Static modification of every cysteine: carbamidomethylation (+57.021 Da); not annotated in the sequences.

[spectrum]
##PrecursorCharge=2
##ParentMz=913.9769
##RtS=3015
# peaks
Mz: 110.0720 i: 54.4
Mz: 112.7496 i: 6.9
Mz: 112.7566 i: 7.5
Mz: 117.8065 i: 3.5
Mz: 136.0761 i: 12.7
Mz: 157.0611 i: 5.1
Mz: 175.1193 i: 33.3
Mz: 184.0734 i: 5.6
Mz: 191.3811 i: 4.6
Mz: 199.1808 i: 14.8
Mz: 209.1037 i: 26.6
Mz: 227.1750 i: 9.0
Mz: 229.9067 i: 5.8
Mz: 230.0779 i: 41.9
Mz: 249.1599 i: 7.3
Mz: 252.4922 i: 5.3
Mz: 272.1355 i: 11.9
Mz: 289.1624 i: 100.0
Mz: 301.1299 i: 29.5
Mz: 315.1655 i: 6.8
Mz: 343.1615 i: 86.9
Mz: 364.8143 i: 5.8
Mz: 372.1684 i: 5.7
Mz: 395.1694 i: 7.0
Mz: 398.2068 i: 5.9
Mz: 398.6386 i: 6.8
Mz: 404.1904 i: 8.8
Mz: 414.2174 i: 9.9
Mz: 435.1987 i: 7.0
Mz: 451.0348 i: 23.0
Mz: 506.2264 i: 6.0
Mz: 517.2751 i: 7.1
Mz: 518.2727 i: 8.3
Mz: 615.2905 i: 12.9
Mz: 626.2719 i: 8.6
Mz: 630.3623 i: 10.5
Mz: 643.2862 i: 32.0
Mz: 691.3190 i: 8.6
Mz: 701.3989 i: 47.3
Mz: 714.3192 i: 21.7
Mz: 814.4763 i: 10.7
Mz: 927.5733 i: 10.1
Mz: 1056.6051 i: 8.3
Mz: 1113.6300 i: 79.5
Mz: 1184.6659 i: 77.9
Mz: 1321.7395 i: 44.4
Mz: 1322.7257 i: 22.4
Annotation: y1 at 175.1193, y2 at 289.1624, y3 at 404.1904, y4 at 517.2751, y5 at 630.3623, y6 at 701.3989, y7 at 814.4763, y8 at 927.5733, y9 at 1056.6051, y10 at 1113.6300, y11 at 1184.6659, y12 at 1321.7395, b2 at 230.0779, b3 at 343.1615, b4 at 506.2264, b5 at 643.2862, b6 at 714.3192, y2-NH3 at 272.1355, a3 at 315.1655, a5 at 615.2905, LL-CO internal at 199.1808, HA internal at 209.1037, LL internal at 227.1750, YH internal at 301.1299, YHA internal at 372.1684, HAGE internal at 395.1694, LYH internal at 414.2174, immonium H at 110.0720, immonium Y at 136.0761
Top hit: NDLYHAGELLALLN[Deamidated]NR
Assignment confidence: 0.99
Calculated monoisotopic mass: 1825.9323 Da
Mass error: +3.8 ppm
Explained intensity: 85%
Bond coverage: 14 of 15
Protein: Acid-sensing ion channel 1 (ASIC1, P78348)
Protein positions: 106-121
Species: Homo sapiens
Neutral mass: 1825.939 Da

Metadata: Species: Homo sapiens. Protease for the digest: trypsin. Fragmentation = HCD.